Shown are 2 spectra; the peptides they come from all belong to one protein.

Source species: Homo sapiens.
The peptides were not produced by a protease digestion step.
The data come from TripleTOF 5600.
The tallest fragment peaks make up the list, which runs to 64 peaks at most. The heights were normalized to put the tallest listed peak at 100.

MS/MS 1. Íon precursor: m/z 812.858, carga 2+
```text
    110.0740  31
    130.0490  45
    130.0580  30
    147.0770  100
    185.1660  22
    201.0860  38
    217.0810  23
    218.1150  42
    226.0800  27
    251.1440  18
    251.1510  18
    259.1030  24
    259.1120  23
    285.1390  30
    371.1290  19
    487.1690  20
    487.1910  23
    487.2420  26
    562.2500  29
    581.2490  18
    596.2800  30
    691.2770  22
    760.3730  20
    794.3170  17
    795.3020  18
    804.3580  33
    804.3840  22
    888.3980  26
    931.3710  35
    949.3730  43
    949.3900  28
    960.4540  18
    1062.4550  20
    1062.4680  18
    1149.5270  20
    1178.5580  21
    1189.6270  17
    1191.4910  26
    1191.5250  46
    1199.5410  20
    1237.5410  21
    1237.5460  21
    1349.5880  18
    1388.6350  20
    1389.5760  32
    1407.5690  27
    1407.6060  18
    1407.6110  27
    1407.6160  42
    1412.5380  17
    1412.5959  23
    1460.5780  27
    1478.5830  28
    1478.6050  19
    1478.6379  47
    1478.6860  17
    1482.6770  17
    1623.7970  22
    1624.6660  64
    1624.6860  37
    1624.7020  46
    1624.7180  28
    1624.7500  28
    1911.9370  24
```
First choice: SGNEGGYFHIETDAQ, 0.90
Explained peaks:
```text
    110.0740  31 Imm-H
    130.0490  45 y1-NH3
    130.0580  30 unknown
    147.0770  100 y1
    185.1660  22 unknown
    201.0860  38 y2-NH3
    217.0810  23 unknown
    218.1150  42 y2
    226.0800  27 unknown
    251.1440  18 unknown
    251.1510  18 unknown
    259.1030  24 b3
    259.1120  23 unknown
    285.1390  30 unknown
    371.1290  19 unknown
    487.1690  20 unknown
    487.1910  23 unknown
    487.2420  26 unknown
    562.2500  29 y9(2+)
    581.2490  18 unknown
    596.2800  30 unknown
    691.2770  22 unknown
    760.3730  20 unknown
    794.3170  17 b8-H2O
    795.3020  18 b8-NH3
    804.3580  33 unknown
    804.3840  22 unknown
    888.3980  26 unknown
    931.3710  35 b9-H2O
    949.3730  43 b9
    949.3900  28 unknown
    960.4540  18 y8
    1062.4550  20 unknown
    1062.4680  18 b10
    1149.5270  20 unknown
    1178.5580  21 unknown
    1189.6270  17 unknown
    1191.4910  26 b11
    1191.5250  46 unknown
    1199.5410  20 unknown
    1237.5410  21 unknown
    1237.5460  21 y11
    1349.5880  18 y12-NH3
    1388.6350  20 unknown
    1389.5760  32 b13-H2O
    1407.5690  27 b13
    1407.6060  18 unknown
    1407.6110  27 unknown
    1407.6160  42 unknown
    1412.5380  17 unknown
    1412.5959  23 unknown
    1460.5780  27 unknown
    1478.5830  28 unknown
    1478.6050  19 b14
    1478.6379  47 unknown
    1478.6860  17 unknown
    1482.6770  17 unknown
    1623.7970  22 unknown
    1624.6660  64 unknown
    1624.6860  37 prec
    1624.7020  46 unknown
    1624.7180  28 unknown
    1624.7500  28 unknown
    1911.9370  24 unknown
```

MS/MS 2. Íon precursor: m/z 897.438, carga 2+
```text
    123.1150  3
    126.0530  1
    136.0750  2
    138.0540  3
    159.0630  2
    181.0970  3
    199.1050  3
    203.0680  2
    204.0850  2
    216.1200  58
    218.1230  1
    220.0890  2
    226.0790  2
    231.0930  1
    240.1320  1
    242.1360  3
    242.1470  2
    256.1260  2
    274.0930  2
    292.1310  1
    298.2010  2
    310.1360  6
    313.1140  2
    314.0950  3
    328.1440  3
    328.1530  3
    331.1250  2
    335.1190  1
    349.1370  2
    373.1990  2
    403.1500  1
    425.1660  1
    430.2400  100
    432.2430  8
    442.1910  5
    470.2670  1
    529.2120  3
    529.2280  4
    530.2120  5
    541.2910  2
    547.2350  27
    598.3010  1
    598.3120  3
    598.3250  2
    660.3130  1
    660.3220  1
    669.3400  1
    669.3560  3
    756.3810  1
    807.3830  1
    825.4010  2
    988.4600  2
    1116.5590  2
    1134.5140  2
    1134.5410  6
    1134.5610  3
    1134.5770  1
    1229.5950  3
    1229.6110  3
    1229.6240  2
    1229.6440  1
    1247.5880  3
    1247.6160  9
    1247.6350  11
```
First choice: APASTLQSSYQIPTENS, 0.99
Explained peaks:
```text
    123.1150  3 unknown
    126.0530  1 unknown
    136.0750  2 Imm-Y
    138.0540  3 unknown
    159.0630  2 unknown
    181.0970  3 unknown
    199.1050  3 unknown
    203.0680  2 y2-NH3
    204.0850  2 unknown
    216.1200  58 unknown
    218.1230  1 unknown
    220.0890  2 y2
    226.0790  2 unknown
    231.0930  1 unknown
    240.1320  1 b3
    242.1360  3 unknown
    242.1470  2 unknown
    256.1260  2 unknown
    274.0930  2 unknown
    292.1310  1 unknown
    298.2010  2 unknown
    310.1360  6 unknown
    313.1140  2 unknown
    314.0950  3 unknown
    328.1440  3 unknown
    328.1530  3 unknown
    331.1250  2 y3-H2O
    335.1190  1 unknown
    349.1370  2 y3
    373.1990  2 unknown
    403.1500  1 unknown
    425.1660  1 unknown
    430.2400  100 unknown
    432.2430  8 unknown
    442.1910  5 internal PTEN
    470.2670  1 unknown
    529.2120  3 unknown
    529.2280  4 y5-H2O
    530.2120  5 y5-NH3
    541.2910  2 b6
    547.2350  27 y5
    598.3010  1 unknown
    598.3120  3 unknown
    598.3250  2 unknown
    660.3130  1 unknown
    660.3220  1 y6
    669.3400  1 unknown
    669.3560  3 b7
    756.3810  1 b8
    807.3830  1 unknown
    825.4010  2 b9-H2O
    988.4600  2 b10-H2O
    1116.5590  2 unknown
    1134.5140  2 unknown
    1134.5410  6 b11
    1134.5610  3 unknown
    1134.5770  1 unknown
    1229.5950  3 unknown
    1229.6110  3 b12-H2O
    1229.6240  2 unknown
    1229.6440  1 unknown
    1247.5880  3 unknown
    1247.6160  9 unknown
    1247.6350  11 b12
```

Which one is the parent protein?
Desmoglein-2 (DSG2, Q14126).

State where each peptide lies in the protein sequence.
SGNEGGYFHIETDAQ (314-328), APASTLQSSYQIPTENS (1052-1068).

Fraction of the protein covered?
Residues covered: 32; residues in the protein: 1118; coverage: 3%.